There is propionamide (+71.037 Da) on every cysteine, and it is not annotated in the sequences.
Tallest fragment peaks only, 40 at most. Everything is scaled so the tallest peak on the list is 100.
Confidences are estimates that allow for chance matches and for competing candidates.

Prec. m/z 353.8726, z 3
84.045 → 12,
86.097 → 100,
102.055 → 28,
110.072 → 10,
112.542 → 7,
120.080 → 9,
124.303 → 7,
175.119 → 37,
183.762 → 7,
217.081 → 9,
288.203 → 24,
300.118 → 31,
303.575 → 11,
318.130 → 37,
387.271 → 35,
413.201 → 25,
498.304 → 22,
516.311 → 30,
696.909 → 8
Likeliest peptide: SETLIEVLR 0.99
PTMs: none; Formula: C46H82N12O16; Calculated mass: 1058.5972 Da; Backbone bonds with an ion: 6 of 8; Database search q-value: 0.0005; Taxon: Bos taurus; Precursor neutral mass: 1058.596 Da; Order not fixed by the main ion series: S1-E2
Annotated peaks: 84.045 -> immonium E-H2O | 86.097 -> immonium L/I | 102.055 -> immonium E | 175.119 -> y1 | 217.081 -> b2 | 288.203 -> y2 | 300.118 -> b3-H2O | 318.130 -> b3 | 387.271 -> y3 | 413.201 -> b4-H2O | 498.304 -> y4-H2O | 516.311 -> y4

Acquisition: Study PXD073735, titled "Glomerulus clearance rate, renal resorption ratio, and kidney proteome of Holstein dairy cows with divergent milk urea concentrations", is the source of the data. Sample species: Bos taurus. Conditions of this sample: strain: German Holstein; material: kidney cortex and medulla; medium: total mixed ration, 15% crude protein. The protein sample was treated with trypsin for digestion. Acquisition instrument: Q Exactive HF.